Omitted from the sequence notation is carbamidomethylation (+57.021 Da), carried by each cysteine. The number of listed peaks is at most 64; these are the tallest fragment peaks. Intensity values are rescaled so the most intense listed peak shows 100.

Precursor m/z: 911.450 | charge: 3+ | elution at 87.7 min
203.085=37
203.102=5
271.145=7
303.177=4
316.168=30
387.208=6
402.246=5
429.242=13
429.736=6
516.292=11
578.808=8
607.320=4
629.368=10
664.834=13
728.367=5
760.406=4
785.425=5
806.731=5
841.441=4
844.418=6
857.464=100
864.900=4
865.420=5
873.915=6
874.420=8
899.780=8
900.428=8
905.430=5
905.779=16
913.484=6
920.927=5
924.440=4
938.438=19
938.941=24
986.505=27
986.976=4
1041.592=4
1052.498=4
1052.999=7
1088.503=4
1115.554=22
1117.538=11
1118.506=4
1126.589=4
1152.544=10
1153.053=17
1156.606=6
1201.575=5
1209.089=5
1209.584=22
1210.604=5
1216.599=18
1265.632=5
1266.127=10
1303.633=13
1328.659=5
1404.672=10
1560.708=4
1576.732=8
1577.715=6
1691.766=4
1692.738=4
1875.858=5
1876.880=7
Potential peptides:
- AMIIAERQKN[Deamidated]GDTSTEEPMLNVQR	very high, 99%
Formula: C112H190N34O41S2
Theoretical neutral mass: 2731.3269 Da
Share of listed intensity explained: 78%
Bonds covered: 19 of 23
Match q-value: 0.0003
Taxon: Homo sapiens
Precursor neutral mass: 2731.328 Da
Order not shown by the fragments: A1-M2, A5-R7, Q23-R24
Ions assigned:
303.177 → y2
402.246 → y3
516.292 → y4
629.368 → y5
760.406 → y6
857.464 → y7
429.242 → y7^2
986.505 → y8
1115.554 → y9
1216.599 → y10
1303.633 → y11
1404.672 → y12
1576.732 → y14
1691.766 → y15
1152.544 → y20^2
1209.089 → y21^2
1265.632 → y22^2
203.085 → b2
316.168 → b3
785.425 → b7
913.484 → b8
1041.592 → b9
1156.606 → b10
578.808 → b10^2
607.320 → b11^2
1328.659 → b12
664.834 → b12^2
873.915 → b16^2
1875.858 → b17
938.438 → b17^2
986.976 → b18^2
1052.498 → b19^2
864.900 → b16-H2O^2
865.420 → b16-NH3^2
905.430 → prec-H2O^3
905.779 → prec-NH3^3
874.420 → b16^2+i
938.941 → b17^2+i
1052.999 → b19^2+i
1153.053 → y20^2+i
1266.127 → y22^2+i

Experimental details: Species in the dataset: Homo sapiens and Mus musculus. The sample was digested using trypsin. Instrument | Q Exactive.